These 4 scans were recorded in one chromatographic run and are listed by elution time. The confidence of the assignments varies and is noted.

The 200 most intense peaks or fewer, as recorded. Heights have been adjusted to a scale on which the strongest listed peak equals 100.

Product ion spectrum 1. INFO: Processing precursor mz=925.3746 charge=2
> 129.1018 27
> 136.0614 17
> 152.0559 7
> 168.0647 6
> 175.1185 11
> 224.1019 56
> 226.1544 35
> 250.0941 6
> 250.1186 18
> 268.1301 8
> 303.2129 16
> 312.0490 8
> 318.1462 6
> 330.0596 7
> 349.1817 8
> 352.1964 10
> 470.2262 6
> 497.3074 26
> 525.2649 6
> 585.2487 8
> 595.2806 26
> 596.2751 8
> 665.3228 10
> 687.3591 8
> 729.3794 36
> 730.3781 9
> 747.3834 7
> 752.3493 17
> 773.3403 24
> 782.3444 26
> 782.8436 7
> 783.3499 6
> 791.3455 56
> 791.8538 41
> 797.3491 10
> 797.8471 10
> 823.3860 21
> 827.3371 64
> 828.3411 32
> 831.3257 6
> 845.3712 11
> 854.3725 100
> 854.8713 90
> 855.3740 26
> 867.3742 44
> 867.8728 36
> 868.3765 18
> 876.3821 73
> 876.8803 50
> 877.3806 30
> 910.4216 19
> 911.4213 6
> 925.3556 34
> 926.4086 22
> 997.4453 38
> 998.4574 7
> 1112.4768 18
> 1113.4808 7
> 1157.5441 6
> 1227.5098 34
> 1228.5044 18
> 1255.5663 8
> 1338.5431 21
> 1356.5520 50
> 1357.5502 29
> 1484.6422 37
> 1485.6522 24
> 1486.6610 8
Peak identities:
| m/z | ion |
|---|---|
| 175.1185 | y1 +R |
| 349.1817 | y3 +SS |
| 665.3228 | y6 +TSQ |
| 752.3493 | y7 +S |
| 823.3860 | y8 +A |
| 910.4216 | y9 +S |
| 997.4453 | y10 +S |
| 1112.4768 | y11 +D |
| 1227.5098 | y12 +D |
| 1356.5520 | y13 +E |
| 1484.6422 | y14 +K |
| 791.3455 | y15^2+ +P |
| 1338.5431 | y13-18 |
| 782.3444 | y15-18^2+ |
| 268.1301 | b3-98 |
| 525.2649 | b5-98 |
| 876.3821 | precursor-98^2+ |
| 226.1544 | int(PK) |
| 470.2262 | int(PKED) |
| 585.2487 | int(PKEDD) |
| 782.8436 | y15-18^2+ iso1 |
| 783.3499 | y15-18^2+ iso2 |
| 791.8538 | y15^2+ iso1 |
| 876.8803 | precursor-98^2+ iso1 |
| 877.3806 | precursor-98^2+ iso2 |
| 911.4213 | y9 iso1 |
| 998.4574 | y10 iso1 |
| 1113.4808 | y11 iso1 |
| 1228.5044 | y12 iso1 |
| 1357.5502 | y13 iso1 |
| 1485.6522 | y14 iso1 |
| 1486.6610 | y14 iso2 |
First choice: ST[+79.9663]PKEDDSSASTSQSSR
Estimated probability: 65%
Other possibilities: S[+79.9663]TPKEDDSSASTSQSSR, 35%
Same sequence; the site is what is uncertain.

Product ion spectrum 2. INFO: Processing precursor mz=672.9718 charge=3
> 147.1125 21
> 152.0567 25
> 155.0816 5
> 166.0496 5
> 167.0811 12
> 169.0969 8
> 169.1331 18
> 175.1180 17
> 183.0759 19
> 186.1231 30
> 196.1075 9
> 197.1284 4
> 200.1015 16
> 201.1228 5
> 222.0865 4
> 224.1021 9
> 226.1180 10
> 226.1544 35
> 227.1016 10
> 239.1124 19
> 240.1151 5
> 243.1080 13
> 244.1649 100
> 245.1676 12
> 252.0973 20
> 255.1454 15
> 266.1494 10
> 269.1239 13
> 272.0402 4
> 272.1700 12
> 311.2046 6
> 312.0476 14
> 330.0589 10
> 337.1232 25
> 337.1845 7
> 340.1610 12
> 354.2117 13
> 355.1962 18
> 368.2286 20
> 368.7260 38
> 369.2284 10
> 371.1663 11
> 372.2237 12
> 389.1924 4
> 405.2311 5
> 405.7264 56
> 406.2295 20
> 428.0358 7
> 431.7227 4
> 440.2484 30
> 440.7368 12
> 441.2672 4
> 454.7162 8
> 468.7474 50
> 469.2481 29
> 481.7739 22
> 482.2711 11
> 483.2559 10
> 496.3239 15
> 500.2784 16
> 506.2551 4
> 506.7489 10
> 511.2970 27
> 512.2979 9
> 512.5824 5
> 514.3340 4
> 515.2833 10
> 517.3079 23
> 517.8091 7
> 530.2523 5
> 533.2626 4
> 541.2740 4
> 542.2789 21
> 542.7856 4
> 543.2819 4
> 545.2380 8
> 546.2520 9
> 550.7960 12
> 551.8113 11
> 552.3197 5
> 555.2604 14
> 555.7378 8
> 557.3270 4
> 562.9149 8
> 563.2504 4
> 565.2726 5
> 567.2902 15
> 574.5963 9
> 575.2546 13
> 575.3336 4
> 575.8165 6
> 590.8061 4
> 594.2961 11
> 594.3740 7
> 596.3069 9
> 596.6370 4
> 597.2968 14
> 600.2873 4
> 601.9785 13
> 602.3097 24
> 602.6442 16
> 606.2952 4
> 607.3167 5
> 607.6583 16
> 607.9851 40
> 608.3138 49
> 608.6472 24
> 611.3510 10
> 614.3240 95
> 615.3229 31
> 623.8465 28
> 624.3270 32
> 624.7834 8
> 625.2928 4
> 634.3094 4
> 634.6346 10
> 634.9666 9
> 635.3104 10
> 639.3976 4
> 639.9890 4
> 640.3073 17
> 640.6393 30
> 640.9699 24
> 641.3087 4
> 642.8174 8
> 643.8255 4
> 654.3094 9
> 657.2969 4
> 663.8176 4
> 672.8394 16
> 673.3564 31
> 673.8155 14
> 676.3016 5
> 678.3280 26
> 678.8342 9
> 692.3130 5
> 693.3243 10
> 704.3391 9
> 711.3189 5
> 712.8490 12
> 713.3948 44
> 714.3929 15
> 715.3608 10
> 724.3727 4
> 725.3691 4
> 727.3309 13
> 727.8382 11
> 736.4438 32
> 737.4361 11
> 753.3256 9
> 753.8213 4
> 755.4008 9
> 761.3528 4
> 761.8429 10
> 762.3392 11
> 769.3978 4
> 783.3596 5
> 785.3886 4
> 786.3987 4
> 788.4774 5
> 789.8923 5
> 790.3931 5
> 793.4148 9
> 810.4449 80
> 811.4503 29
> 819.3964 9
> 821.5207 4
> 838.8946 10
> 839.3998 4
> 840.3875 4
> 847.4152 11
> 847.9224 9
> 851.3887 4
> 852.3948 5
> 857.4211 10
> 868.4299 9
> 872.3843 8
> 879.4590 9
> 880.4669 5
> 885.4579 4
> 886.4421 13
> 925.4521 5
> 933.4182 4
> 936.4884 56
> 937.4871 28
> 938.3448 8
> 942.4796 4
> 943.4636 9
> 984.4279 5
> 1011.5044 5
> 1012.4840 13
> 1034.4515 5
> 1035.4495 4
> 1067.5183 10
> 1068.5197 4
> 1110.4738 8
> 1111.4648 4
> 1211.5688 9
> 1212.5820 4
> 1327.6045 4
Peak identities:
| m/z | ion |
|---|---|
| 147.1125 | y1 +K |
| 244.1649 | y2 +P |
| 372.2237 | y3 +Q |
| 500.2784 | y4 +Q |
| 614.3240 | y5 +N |
| 713.3948 | y6 +V |
| 810.4449 | y7 +P |
| 405.7264 | y7^2+ |
| 186.1231 | b2 +KG |
| 594.2961 | b5 +S[+79.9663]LK |
| 852.3948 | b8 +NGS |
| 226.1544 | y2-18 |
| 354.2117 | y3-18 |
| 355.1962 | y3-17 |
| 482.2711 | y4-18 |
| 483.2559 | y4-17 |
| 597.2968 | y5-17 |
| 793.4148 | y7-17 |
| 879.4590 | y8-98 |
| 936.4884 | y9-98 |
| 468.7474 | y9-98^2+ |
| 1067.5183 | y10-98 |
| 606.2952 | y12-98^2+ |
| 169.0969 | b2-17 |
| 255.1454 | b3-98 |
| 368.2286 | b4-98 |
| 496.3239 | b5-98 |
| 885.4579 | b9-98 |
| 942.4796 | b10-98 |
| 640.3073 | precursor-98^3+ |
| 371.1663 | int(NQQ) |
| 567.2902 | int(PVNQQ) |
| 245.1676 | y2 iso1 |
| 369.2284 | b4-98 iso1 |
| 406.2295 | y7^2+ iso1 |
| 469.2481 | y9-98^2+ iso1 |
| 615.3229 | y5 iso1 |
| 640.6393 | precursor-98^3+ iso1 |
| 640.9699 | precursor-98^3+ iso2 |
| 641.3087 | precursor-98^3+ iso3 |
| 714.3929 | y6 iso1 |
| 811.4503 | y7 iso1 |
| 880.4669 | y8-98 iso1 |
| 937.4871 | y9-98 iso1 |
| 1068.5197 | y10-98 iso1 |
First choice: KGS[+79.9663]LKNGSMGS[+79.9663]PVNQQPK
Estimated probability: 95%
Chemical formula: C77H135N25O32P2S | Cleavages seen: 10 of 17 | Residues the ladder does not order: K1-G2, S3-K5, N6-S8, M9-S11

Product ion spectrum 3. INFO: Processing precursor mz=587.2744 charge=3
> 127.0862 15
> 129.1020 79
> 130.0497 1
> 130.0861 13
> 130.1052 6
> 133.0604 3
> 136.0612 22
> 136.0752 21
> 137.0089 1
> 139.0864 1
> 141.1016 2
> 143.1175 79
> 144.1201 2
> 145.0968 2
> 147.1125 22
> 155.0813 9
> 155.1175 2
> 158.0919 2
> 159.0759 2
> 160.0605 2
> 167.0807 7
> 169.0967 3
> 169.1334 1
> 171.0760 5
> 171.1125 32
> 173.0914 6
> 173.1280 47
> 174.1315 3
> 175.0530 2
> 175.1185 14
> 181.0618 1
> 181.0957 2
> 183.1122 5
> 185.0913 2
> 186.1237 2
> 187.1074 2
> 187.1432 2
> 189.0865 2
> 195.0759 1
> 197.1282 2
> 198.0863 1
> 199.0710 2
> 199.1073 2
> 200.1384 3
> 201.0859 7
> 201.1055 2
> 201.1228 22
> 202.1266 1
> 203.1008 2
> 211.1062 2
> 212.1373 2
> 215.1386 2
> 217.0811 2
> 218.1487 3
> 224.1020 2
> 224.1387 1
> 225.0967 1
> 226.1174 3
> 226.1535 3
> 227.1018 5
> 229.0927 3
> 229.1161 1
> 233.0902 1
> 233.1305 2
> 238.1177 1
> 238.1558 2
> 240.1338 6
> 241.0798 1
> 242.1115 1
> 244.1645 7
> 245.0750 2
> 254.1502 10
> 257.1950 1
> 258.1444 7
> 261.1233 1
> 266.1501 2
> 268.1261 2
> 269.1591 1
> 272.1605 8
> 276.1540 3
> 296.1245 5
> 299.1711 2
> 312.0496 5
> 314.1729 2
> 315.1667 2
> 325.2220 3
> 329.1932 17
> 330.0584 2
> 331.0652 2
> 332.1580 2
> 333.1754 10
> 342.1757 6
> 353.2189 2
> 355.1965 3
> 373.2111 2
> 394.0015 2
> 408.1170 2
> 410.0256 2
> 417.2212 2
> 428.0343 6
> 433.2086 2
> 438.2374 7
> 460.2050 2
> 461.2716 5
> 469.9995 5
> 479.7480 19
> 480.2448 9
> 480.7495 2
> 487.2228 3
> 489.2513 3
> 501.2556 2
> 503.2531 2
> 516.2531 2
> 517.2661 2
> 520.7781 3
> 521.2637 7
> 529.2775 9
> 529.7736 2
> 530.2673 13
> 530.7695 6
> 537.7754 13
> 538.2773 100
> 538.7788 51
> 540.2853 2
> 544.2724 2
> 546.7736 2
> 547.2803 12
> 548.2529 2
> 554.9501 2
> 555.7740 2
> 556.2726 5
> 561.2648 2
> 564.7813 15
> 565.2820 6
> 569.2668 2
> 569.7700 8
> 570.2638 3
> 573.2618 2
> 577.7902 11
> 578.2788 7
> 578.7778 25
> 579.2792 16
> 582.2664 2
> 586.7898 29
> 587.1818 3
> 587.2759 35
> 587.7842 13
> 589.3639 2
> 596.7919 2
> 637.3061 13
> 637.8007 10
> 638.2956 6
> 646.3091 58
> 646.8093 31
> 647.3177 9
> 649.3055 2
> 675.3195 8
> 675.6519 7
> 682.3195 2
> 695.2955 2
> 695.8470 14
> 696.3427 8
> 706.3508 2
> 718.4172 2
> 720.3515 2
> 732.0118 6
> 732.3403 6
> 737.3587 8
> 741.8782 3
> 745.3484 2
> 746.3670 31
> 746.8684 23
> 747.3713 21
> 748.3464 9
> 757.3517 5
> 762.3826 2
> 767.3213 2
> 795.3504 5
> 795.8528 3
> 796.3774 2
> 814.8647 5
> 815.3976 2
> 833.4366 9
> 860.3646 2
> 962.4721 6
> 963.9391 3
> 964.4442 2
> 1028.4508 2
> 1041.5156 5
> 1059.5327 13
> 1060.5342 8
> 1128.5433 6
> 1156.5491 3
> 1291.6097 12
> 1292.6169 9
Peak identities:
| m/z | ion |
|---|---|
| 147.1125 | y1 +K |
| 276.1540 | y2 +E |
| 333.1754 | y3 +G |
| 461.2716 | y4 +K |
| 589.3639 | y5 +K |
| 718.4172 | y6 +E |
| 833.4366 | y7 +D |
| 417.2212 | y7^2+ |
| 962.4721 | y8 +E |
| 1059.5327 | y9 +P |
| 530.2673 | y9^2+ |
| 695.2955 | y11^2+ +YS[+79.9663] |
| 795.3504 | y13^2+ +TV |
| 171.1125 | b2 +AV |
| 272.1605 | b3 +T |
| 129.1020 | y1-18 |
| 130.0861 | y1-17 |
| 258.1444 | y2-18 |
| 315.1667 | y3-18 |
| 1041.5156 | y9-18 |
| 521.2637 | y9-18^2+ |
| 1128.5433 | y10-98 |
| 564.7813 | y10-98^2+ |
| 1291.6097 | y11-98 |
| 646.3091 | y11-98^2+ |
| 695.8470 | y12-98^2+ |
| 746.3670 | y13-98^2+ |
| 254.1502 | b3-18 |
| 353.2189 | b4-18 |
| 143.1175 | a2 |
| 244.1645 | a3 |
| 587.2759 | precursor^3+ |
| 136.0752 | immonium Y |
| 130.1052 | y1-18 iso1 |
| 144.1201 | a2 iso1 |
| 530.7695 | y9^2+ iso1 |
| 565.2820 | y10-98^2+ iso1 |
| 646.8093 | y11-98^2+ iso1 |
| 696.3427 | y12-98^2+ iso1 |
| 746.8684 | y13-98^2+ iso1 |
| 747.3713 | y13-98^2+ iso2 |
| 795.8528 | y13^2+ iso1 |
| 1060.5342 | y9 iso1 |
| 1292.6169 | y11-98 iso1 |
First choice: AVTVYS[+79.9663]PEDEKKGEK
Estimated probability: 99%
Chemical formula: C73H119N18O30P | Cleavages seen: 12 of 14 | Residues the ladder does not order: A1-V2, Y5-S6

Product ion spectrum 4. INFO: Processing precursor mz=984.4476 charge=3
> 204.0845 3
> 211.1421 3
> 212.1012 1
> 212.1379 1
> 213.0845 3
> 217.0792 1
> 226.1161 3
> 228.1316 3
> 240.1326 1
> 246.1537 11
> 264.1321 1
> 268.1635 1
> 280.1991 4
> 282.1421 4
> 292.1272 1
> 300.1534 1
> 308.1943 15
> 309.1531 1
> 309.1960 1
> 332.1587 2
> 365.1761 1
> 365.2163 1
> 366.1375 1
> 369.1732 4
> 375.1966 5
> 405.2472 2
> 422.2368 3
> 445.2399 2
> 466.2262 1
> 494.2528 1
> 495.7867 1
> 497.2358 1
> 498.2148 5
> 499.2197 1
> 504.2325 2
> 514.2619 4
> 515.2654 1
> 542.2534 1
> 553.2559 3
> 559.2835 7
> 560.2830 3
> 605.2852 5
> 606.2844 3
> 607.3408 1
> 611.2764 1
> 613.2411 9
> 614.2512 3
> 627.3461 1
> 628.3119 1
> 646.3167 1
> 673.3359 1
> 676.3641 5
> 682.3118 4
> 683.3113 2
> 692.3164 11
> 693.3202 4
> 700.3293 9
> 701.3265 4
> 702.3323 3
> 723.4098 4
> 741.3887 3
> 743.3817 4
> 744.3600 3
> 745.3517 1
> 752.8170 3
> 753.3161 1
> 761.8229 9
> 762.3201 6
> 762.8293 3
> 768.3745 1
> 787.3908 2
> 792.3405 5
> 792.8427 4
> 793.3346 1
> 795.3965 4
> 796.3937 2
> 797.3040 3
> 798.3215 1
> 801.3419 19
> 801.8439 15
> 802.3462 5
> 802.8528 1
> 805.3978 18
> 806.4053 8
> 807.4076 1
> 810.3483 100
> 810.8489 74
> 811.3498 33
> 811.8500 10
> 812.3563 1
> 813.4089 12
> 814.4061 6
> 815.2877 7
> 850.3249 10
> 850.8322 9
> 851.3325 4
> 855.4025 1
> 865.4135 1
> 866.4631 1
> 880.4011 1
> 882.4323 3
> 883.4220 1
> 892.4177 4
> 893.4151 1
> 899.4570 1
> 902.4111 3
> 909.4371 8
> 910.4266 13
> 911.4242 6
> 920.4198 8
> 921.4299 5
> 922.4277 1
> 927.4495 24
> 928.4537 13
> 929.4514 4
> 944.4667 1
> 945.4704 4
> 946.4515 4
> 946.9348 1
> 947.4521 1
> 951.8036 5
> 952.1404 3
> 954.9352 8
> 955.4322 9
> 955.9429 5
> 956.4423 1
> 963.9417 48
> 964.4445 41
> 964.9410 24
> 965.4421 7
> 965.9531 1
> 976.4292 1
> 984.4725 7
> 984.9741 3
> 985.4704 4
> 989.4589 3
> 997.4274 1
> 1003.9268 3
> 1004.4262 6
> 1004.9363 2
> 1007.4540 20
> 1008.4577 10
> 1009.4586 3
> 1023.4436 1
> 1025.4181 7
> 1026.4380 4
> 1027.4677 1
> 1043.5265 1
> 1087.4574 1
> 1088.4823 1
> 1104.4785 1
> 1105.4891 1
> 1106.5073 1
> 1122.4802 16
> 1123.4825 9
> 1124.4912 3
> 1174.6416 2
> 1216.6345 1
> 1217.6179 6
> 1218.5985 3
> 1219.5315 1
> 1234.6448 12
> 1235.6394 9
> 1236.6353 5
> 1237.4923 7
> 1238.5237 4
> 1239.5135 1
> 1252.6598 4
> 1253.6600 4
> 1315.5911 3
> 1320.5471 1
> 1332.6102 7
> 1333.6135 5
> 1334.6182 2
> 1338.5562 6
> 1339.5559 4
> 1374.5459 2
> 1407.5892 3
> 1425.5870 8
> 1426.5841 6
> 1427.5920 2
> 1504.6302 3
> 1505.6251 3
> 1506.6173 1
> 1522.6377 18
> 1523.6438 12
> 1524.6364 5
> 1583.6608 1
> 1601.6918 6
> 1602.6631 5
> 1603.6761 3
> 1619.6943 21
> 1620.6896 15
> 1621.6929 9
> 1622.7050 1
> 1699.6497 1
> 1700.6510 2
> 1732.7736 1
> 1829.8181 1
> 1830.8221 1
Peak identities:
| m/z | ion |
|---|---|
| 246.1537 | y2 +AR |
| 375.1966 | y3 +E |
| 504.2325 | y4 +E |
| 605.2852 | y5 +T |
| 692.3164 | y6 +S |
| 805.3978 | y7 +L |
| 920.4198 | y8 +D |
| 1007.4540 | y9 +S |
| 1338.5562 | y12 +TDD |
| 1425.5870 | y13 +S |
| 1522.6377 | y14 +P |
| 761.8229 | y14^2+ |
| 1619.6943 | y15 +P |
| 810.3483 | y15^2+ |
| 1732.7736 | y16 +L |
| 963.9417 | y18^2+ +PP |
| 300.1534 | b3 +GEL |
| 1025.4181 | b9 |
| 1122.4802 | b10 +P |
| 1219.5315 | b11 +P |
| 1332.6102 | b12 +L |
| 1829.8181 | b17 |
| 787.3908 | y7-18 |
| 902.4111 | y8-18 |
| 1320.5471 | y12-18 |
| 1407.5892 | y13-18 |
| 1504.6302 | y14-18 |
| 752.8170 | y14-18^2+ |
| 1601.6918 | y15-18 |
| 1602.6631 | y15-17 |
| 801.3419 | y15-18^2+ |
| 954.9352 | y18-18^2+ |
| 282.1421 | b3-18 |
| 369.1732 | b4-98 |
| 466.2262 | b5-98 |
| 553.2559 | b6-98 |
| 700.3293 | b7-98 |
| 813.4089 | b8-98 |
| 927.4495 | b9-98 |
| 1104.4785 | b10-18 |
| 1234.6448 | b12-98 |
| 1315.5911 | b12-17 |
| 997.4274 | a9 |
| 211.1421 | int(PL) |
| 212.1012 | int(NP) |
| 217.0792 | int(TD) |
| 228.1316 | int(LN) |
| 308.1943 | int(PPL) |
| 309.1531 | int(NPP) |
| 332.1587 | int(PSF) |
| 405.2472 | int(PPLP) |
| 422.2368 | int(LNPP) |
| 445.2399 | int(PSFL) |
| 498.2148 | int(PPSTD) |
| 559.2835 | int(PSFLN) |
| 613.2411 | int(PPSTDD) |
| 309.1960 | int(PPL) iso1 |
| 499.2197 | int(PPSTD) iso1 |
| 560.2830 | int(PSFLN) iso1 |
| 606.2844 | y5 iso1 |
| 693.3202 | y6 iso1 |
| 701.3265 | b7-98 iso1 |
| 702.3323 | b7-98 iso2 |
| 753.3161 | y14-18^2+ iso1 |
| 762.3201 | y14^2+ iso1 |
| 801.8439 | y15-18^2+ iso1 |
| 802.3462 | y15-18^2+ iso2 |
| 802.8528 | y15-18^2+ iso3 |
| 806.4053 | y7 iso1 |
| 807.4076 | y7 iso2 |
| 810.8489 | y15^2+ iso1 |
| 811.3498 | y15^2+ iso2 |
| 811.8500 | y15^2+ iso3 |
| 814.4061 | b8-98 iso1 |
| 921.4299 | y8 iso1 |
| 922.4277 | y8 iso2 |
| 928.4537 | b9-98 iso1 |
| 929.4514 | b9-98 iso2 |
| 955.4322 | y18-18^2+ iso1 |
| 964.4445 | y18^2+ iso1 |
| 964.9410 | y18^2+ iso2 |
| 965.4421 | y18^2+ iso3 |
| 1008.4577 | y9 iso1 |
| 1009.4586 | y9 iso2 |
| 1105.4891 | b10-18 iso1 |
| 1123.4825 | b10 iso1 |
| 1124.4912 | b10 iso2 |
| 1235.6394 | b12-98 iso1 |
| 1236.6353 | b12-98 iso2 |
| 1333.6135 | b12 iso1 |
| 1334.6182 | b12 iso2 |
| 1339.5559 | y12 iso1 |
| 1426.5841 | y13 iso1 |
| 1427.5920 | y13 iso2 |
| 1505.6251 | y14-18 iso1 |
| 1506.6173 | y14-18 iso2 |
| 1523.6438 | y14 iso1 |
| 1524.6364 | y14 iso2 |
| 1603.6761 | y15-17 iso1 |
| 1620.6896 | y15 iso1 |
| 1621.6929 | y15 iso2 |
| 1622.7050 | y15 iso3 |
| 1830.8221 | b17 iso1 |
First choice: GELS[+79.9663]PSFLNPPLPPSTDDSDLSTEEAR
Estimated probability: 85%
Other possibilities: GELSPS[+79.9663]FLNPPLPPSTDDSDLSTEEAR, 15%
Same sequence; the site is what is uncertain.
Chemical formula: C123H192N31O51P | Cleavages seen: 17 of 26 | Residues the ladder does not order: G1-L3, S4-N9, T16-D17, A26-R27

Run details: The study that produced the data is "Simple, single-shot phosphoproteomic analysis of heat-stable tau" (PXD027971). Organisms in this study: Macaca mulatta and Rattus norvegicus. Recorded for this sample: material: dorsolateral prefrontal cortex; time: 25.3 years of age; age group: aged; extract: heat-stable fraction, TiO2 phosphopeptide enrichment. Protein cleavage by trypsin. Spectrometer: Q Exactive.